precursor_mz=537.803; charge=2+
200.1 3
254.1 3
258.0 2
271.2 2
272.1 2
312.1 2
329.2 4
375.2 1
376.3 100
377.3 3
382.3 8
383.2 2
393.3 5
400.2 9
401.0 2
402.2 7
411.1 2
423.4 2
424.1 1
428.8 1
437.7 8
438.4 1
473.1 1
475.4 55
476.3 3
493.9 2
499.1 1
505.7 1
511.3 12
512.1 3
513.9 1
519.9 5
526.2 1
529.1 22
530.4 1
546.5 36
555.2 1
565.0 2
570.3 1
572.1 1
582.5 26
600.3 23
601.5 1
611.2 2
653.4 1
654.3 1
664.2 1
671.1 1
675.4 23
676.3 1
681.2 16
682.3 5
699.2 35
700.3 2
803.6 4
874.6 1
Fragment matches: 376.3 y1; 475.4 y2; 546.5 y3; 675.4 y4; 803.6 y5; 402.2 y5^2; 437.7 y6^2; 272.1 b3; 400.2 b4; 600.3 b6; 699.2 b7; 393.3 y5-H2O^2; 254.1 b3-H2O; 382.3 b4-H2O; 511.3 b5-H2O; 582.5 b6-H2O; 681.2 b7-H2O; 529.1 prec-H2O^2; 377.3 y1+i; 476.3 y2+i; 601.5 b6+i; 676.3 y4+i; 700.3 b7+i
Peptide candidates:
#1 EAAQEAVK(tmt) (confident)
Modified residues: a TMT 6/10/11-plex tag on K8
Calculated mass: 1073.5920 Da
Matched intensity: 87%
Precursor neutral mass: 1073.591 Da
Order not fixed by the main ion series: E1-A2

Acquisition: Species in the dataset: Homo sapiens and Mus musculus. Experimental condition: material: sorted blood reticulocytes; method: TMT multiplexed, SPS-MS3 with FAIMS; fraction: BPRP fraction 04. Proteins were digested with trypsin. Fragmentation technique: CID. Fragments were measured at unit resolution, so match them within 0.5 m/z.